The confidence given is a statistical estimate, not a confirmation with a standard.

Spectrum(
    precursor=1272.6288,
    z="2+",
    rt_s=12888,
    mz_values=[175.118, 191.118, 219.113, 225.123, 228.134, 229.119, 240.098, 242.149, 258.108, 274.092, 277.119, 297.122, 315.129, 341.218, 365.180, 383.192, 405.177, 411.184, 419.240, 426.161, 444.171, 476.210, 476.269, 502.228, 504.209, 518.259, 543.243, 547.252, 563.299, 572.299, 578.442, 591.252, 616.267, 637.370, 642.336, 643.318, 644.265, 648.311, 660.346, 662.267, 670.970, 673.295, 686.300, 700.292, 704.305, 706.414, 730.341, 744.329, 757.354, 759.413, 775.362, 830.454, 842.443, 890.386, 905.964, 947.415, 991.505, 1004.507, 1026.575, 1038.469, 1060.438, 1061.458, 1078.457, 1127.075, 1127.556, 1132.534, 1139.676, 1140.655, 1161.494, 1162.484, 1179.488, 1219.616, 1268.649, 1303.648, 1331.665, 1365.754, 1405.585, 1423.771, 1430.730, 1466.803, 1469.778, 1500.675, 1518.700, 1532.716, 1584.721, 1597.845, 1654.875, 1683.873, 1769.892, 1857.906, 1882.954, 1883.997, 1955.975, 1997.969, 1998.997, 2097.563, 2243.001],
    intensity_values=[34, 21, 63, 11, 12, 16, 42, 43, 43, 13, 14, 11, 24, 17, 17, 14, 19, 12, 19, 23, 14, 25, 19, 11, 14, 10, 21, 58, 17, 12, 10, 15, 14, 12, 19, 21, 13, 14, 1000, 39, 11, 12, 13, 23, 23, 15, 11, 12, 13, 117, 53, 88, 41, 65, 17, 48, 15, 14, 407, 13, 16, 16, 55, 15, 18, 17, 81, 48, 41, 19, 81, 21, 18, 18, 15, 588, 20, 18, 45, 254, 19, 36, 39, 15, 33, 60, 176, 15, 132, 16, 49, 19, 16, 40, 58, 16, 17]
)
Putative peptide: AFEQADLN[+0.9840]GMTPELPVAVPSGPFR, probability 99%
Elemental formula: C114H174N28O36S
Theoretical neutral mass: 2543.2366 Da
Mass error: +2.5 ppm
Cleavages seen: 18 of 23
Precursor neutral mass: 2543.243 Da
Order taken from the database: A1-F2, E3-Q4, P12-E13, P15-V16, P22-F23
Matched peaks: 175.118 = y1+ | 419.240 = y3+ | 476.269 = y4+ | 563.299 = y5+ | 660.346 = y6+ | 759.413 = y7+ | 830.454 = y8+ | 1026.575 = y10+ | 1139.676 = y11+ | 1365.754 = y13+ | 1466.803 = y14+ | 1597.845 = y15+ | 1654.875 = y16+ | 1769.892 = y17+ | 1882.954 = y18+ | 1997.969 = y19+ | 219.113 = b2+ | 476.210 = b4+ | 547.252 = b5+ | 662.267 = b6+ | 775.362 = b7+ | 890.386 = b8+ | 947.415 = b9+ | 1078.457 = b10+ | 1179.488 = b11+ | 1405.585 = b13+ | 1518.700 = b14+ | 642.336 = y6-H2O+ | 643.318 = y6-NH3+ | 644.265 = b6-H2O+ | 757.354 = b7-H2O+ | 1060.438 = b10-H2O+ | 1161.494 = b11-H2O+ | 1162.484 = b11-NH3+ | 1500.675 = b14-H2O+ | 191.118 = a2+ | 229.119 = internal-DL | 240.098 = internal-EQ-H2O | 258.108 = internal-EQ | 277.119 = internal-FE | 315.129 = internal-QAD | 405.177 = internal-FEQ | 444.171 = internal-EQAD

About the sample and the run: Sample from Homo sapiens. The sample: material: peripheral blood mononuclear cell nuclear extract; treatment: none (nuclear proteome); extract: nuclear extract, FASP digest; method: label-free, SAX fractionation; fraction: SAX pH 3. The spectra were recorded with HCD fragmentation.